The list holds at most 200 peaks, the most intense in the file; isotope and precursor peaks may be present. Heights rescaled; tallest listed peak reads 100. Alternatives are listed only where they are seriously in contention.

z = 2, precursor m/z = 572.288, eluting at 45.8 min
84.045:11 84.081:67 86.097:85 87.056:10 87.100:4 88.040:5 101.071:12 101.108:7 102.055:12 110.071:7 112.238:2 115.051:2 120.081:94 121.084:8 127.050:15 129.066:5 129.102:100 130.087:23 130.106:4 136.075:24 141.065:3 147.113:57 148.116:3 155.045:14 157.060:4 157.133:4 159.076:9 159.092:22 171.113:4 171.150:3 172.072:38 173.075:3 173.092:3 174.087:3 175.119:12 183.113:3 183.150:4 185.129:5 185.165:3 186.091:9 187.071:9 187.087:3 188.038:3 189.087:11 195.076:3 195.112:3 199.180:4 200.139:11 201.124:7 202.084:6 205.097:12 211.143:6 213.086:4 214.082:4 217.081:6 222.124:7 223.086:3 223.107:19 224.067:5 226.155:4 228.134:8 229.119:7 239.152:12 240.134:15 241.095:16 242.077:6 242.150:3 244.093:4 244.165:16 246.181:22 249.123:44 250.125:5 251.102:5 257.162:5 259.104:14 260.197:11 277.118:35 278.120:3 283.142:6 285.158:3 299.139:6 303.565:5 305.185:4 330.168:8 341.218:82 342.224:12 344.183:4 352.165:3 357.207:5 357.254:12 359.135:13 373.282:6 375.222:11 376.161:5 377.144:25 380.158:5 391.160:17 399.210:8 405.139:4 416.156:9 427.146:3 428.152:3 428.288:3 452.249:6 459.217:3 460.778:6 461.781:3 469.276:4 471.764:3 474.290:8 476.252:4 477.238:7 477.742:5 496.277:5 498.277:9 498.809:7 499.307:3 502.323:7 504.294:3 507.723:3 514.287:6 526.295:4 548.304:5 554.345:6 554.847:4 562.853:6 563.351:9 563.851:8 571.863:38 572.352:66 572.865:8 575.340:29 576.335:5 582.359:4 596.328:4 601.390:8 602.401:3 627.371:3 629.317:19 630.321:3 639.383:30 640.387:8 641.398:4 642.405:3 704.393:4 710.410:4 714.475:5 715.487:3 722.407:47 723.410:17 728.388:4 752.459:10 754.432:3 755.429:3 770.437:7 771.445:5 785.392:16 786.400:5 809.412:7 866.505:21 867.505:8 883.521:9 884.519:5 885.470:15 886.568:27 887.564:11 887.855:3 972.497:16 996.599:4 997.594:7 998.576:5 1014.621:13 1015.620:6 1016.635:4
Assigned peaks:
y1	147.113
y2	246.181
y3	375.222
y4	474.290
y5	575.340
y6	722.407
y7	885.470
y8	972.497
b2	172.072
b3	259.104
y1-H2O	129.102
y1-NH3	130.087
y6-H2O	704.393
b2-NH3	155.045
b3-H2O	241.095
b3-NH3	242.077
b4-NH3	405.139
internal-TVE	330.168
immonium E-H2O	84.045
immonium K-NH3	84.081
immonium N	87.056
immonium K	101.108
immonium E	102.055
immonium F	120.081
immonium Y	136.075
immonium F iso1	121.084
y1-H2O iso1	130.106
y1 iso1	148.116
b2 iso1	173.075
y6 iso1	723.410
Leading candidate: GNSYFTVEVK
P(correct): 99%
PTMs: none
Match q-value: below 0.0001
Protein: Carnosine dipeptidase 1 (CNDP1, F1MWP9)
Location: 245-254
Species: Bos taurus
Neutral mass: 1142.561 Da
Residues whose order the peaks leave open: G1-N2

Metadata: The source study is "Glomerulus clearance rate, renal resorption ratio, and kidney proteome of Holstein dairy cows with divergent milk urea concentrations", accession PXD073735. Sample organism: Bos taurus. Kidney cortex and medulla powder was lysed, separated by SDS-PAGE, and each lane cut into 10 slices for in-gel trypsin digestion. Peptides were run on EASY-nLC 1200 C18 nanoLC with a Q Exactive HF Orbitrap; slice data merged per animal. Sample details: strain: German Holstein; material: kidney cortex and medulla; medium: total mixed ration, 15% crude protein. Protease for the digest: trypsin. The mass spectrometer was Q Exactive HF.